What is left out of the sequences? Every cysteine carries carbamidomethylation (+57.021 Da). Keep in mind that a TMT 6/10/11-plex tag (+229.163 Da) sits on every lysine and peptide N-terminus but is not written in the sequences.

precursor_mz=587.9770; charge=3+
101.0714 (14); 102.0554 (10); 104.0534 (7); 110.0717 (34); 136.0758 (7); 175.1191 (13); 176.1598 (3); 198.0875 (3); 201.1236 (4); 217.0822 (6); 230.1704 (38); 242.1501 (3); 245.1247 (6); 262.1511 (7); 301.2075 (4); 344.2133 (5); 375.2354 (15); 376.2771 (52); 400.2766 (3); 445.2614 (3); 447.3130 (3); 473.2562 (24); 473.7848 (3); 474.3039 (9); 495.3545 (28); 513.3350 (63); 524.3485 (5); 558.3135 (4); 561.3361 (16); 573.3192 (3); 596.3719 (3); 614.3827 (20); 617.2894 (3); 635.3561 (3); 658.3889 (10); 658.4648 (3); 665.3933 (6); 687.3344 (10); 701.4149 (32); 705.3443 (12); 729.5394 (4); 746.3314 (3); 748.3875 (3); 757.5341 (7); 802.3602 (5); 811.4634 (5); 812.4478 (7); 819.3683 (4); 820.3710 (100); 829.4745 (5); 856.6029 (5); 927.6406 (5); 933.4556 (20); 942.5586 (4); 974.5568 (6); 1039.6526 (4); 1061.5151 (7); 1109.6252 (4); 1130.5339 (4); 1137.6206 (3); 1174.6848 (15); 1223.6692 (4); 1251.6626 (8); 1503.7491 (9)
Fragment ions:
101.0714  imm. Q
102.0554  imm. E
104.0534  imm. M
110.0717  imm. H
217.0822  int(TD)
230.1704  intact tag
242.1501  int(LQ)
344.2133  b1
376.2771  y1
445.2614  a2
473.2562  b2
513.3350  y2
596.3719  y3-H2O
614.3827  y3
687.3344  b4-H2O
701.4149  y4
705.3443  b4
802.3602  b5-H2O
811.4634  y5-H2O
812.4478  y5-NH3
820.3710  b5
829.4745  y5
933.4556  b6
942.5586  y6
1061.5151  b7
1130.5339  b8-H2O
Candidate sequences:
- NEMTDLQSTHK	secure, 99%
Calculated monoisotopic mass: 1760.9133 Da
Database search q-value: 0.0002
Protein: GTP cyclohydrolase FolE2 (folE2, Q99W43)
Organism: Staphylococcus aureus
Order not shown by the fragments: M3-T4

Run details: The sample was obtained from Staphylococcus aureus. Sample conditions: tmt mix: ticagrelor doses and temperatures (2D thermal proteome profiling). Cleaved with trypsin. The spectra were recorded on Q Exactive.